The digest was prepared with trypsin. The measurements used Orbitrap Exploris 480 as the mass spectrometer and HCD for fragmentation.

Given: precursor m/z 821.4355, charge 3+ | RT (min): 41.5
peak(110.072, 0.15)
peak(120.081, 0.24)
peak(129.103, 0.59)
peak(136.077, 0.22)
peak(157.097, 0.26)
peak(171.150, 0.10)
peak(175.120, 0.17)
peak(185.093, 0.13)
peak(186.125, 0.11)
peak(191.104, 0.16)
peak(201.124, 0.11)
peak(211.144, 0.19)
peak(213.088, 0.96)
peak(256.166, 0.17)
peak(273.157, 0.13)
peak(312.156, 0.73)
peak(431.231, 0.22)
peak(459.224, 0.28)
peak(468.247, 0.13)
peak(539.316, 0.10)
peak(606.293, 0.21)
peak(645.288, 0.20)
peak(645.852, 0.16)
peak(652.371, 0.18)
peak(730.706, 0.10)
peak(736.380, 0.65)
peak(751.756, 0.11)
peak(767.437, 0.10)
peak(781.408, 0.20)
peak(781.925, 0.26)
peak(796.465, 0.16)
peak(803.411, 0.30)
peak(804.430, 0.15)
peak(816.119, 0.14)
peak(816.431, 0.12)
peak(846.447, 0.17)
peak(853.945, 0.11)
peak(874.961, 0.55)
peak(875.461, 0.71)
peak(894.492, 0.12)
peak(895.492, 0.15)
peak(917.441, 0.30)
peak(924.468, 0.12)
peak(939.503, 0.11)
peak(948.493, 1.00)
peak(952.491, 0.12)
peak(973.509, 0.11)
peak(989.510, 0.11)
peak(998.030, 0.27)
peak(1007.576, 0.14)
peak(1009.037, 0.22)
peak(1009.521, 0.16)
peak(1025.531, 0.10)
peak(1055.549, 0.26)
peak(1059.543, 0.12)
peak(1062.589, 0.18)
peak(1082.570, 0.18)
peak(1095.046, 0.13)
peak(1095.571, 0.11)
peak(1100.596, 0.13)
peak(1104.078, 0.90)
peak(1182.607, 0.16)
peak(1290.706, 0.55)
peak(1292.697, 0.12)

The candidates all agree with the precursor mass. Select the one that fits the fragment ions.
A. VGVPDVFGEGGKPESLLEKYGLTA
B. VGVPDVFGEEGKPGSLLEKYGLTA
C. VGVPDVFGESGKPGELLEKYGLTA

Option: C; peptide: VGVPDVFGESGKPGELLEKYGLTA. Per candidate, the matched b and y ions number 15 for A, 15 for B and 17 for C.

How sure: near certain
Ions assigned: 120.08 (imm F), 129.10 (a2), 136.08 (imm Y), 157.10 (b2), 185.09 (internal-PD-CO), 186.13 (internal-GK), 191.10 (y2), 213.09 (internal-PD), 256.17 (b3), 273.16 (internal-SGK), 312.16 (internal-VPD), 459.22 (internal-PDVF), 468.25 (b5), 645.29 (internal-PDVFGE), 645.85 (y12 2+), 652.37 (y6), 736.38 (y21 3+), 781.41 (y7), 781.93 (y15 2+), 846.45 (y16 2+), 874.96 (y17 2+), 875.46 (y17 2+ M+1), 894.49 (y8), 948.49 (y18 2+), 989.51 (y19-NH3 2+), 998.03 (y19 2+), 1007.58 (y9), 1055.55 (y20 2+), 1104.08 (y21 2+), 1290.71 (y12)